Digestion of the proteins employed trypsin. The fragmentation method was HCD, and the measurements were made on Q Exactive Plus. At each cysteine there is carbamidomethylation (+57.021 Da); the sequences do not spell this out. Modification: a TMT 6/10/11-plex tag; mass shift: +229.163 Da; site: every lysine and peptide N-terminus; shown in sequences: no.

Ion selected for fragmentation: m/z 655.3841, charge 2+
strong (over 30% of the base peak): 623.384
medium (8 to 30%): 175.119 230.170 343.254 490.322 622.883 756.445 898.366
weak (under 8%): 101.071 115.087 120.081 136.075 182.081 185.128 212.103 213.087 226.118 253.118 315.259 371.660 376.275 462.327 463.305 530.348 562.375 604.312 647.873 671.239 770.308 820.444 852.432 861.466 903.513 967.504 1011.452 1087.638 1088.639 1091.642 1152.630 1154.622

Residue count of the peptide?
The peptide is 7 residues long.

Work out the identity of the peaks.
y1 at 376.275 | y5 at 820.444 | y6 at 967.504 | b1 at 343.254 | b2 at 490.322 | y3-CH4SO at 530.348 | y5-CH4SO at 756.445 | y6-CH4SO at 903.513 | a1 at 315.259 | a2 at 462.327 | p-CH4SO^2 at 623.384 | imm(F) at 120.081 | intact tag at 230.170

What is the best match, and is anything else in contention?
LFPEAM(ox)K
P(correct): 95%
Alternatives: n/a